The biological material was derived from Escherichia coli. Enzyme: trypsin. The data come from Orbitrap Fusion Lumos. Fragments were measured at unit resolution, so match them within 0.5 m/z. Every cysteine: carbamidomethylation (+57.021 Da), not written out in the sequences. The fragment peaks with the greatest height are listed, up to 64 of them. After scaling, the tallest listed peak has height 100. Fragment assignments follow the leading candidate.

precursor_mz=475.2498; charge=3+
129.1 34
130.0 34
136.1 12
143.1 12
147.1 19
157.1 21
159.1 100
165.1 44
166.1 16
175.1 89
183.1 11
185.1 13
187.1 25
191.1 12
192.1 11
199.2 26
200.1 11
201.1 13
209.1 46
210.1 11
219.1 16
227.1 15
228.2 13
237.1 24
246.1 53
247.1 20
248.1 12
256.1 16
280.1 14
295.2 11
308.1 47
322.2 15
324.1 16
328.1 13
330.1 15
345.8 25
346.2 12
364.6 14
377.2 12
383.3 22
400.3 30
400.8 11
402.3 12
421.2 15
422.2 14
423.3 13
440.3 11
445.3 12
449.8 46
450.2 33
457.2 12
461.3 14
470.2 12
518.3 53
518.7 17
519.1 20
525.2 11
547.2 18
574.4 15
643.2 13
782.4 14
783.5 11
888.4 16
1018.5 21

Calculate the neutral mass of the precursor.
1422.728 Da, which is the difference m/z − 1.00728 multiplied by 3.

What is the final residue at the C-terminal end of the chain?
Arginine, R.

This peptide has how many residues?
It contains 11 residues.

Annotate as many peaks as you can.
175.1 -> y1 | 364.6 -> y5²⁺ | 400.3 -> y6²⁺ | 449.8 -> y7²⁺ | 518.3 -> y8²⁺ | 547.2 -> b9²⁺ | 461.3 -> y3-NH3 | 574.4 -> y4-NH3 | 185.1 -> b2-H2O | 159.1 -> W immonium

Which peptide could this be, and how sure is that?
DSWHVAHIFRR
Estimated probability: 99%

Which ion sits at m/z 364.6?
That peak, m/z 364.6, is y5²⁺: the last 5 residues (HIFRR), charge 2+.

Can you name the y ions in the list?
y1, y5, y6, y7 and y8.